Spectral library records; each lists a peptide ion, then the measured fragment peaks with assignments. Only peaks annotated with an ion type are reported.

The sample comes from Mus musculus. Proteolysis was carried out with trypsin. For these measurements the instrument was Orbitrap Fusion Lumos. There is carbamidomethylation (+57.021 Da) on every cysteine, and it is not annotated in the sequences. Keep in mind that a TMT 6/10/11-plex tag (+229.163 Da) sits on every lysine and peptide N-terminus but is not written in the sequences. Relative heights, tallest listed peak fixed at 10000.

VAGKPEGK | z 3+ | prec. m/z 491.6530
230.171 10000 cleaved tag
301.244 1279 a1
329.240 1504 b1
372.282 481 a2
376.277 1764 y1
400.277 1469 b2
407.783 460 b4++
415.289 357 y2-H2O
433.298 1740 y2
457.298 514 b3
508.830 371 y5++
520.831 435 b6++
537.342 613 y6++
562.342 411 y3
572.860 1124 y7++
659.396 3835 y4
ID confidence: near certain

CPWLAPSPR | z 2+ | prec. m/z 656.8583
158.093 682 y1-NH3
159.092 363 imm W
175.119 1748 y1
185.092 325 internal PS
230.171 10000 cleaved tag
255.146 4094 y2-NH3
256.145 1116 internal PW-CO
272.172 1054 y2
284.140 1824 internal PW
342.178 506 y3-NH3
362.207 5190 a1
390.202 3937 b1
397.224 1481 internal PWL
439.231 1325 y4-NH3
456.257 1190 y4
468.261 705 internal PWLA
487.255 417 b2
510.268 626 y5-NH3
527.295 1031 y5
640.379 858 y6
645.340 901 a3
673.334 2343 b3
758.424 746 a4
786.419 2389 b4
826.458 509 y7
857.455 1677 b5
923.511 4673 y8
ID confidence: near certain